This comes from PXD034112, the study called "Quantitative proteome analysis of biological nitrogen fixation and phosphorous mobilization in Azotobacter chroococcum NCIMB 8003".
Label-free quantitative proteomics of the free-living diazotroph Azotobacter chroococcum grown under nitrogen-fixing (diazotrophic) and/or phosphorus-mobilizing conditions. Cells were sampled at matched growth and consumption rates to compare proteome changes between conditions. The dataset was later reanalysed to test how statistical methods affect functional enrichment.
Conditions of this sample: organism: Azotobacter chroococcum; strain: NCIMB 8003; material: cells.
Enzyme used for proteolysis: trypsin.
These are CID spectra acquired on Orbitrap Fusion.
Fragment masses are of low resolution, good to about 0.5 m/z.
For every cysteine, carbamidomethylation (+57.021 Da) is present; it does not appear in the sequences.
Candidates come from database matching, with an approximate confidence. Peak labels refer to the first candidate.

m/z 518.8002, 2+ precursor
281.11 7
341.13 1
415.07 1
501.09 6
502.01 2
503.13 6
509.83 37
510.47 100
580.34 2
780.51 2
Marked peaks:
- b(3)-NH3, 341.13
- p-H2O++, 509.83
Possible sequences:
  QQTVAKYAK [good, 90%]
Modified residues: none; Error: +14.0 ppm; Matched intensity: 23%; Measured neutral mass: 1035.586 Da; Residues whose order the peaks leave open: Q1-K9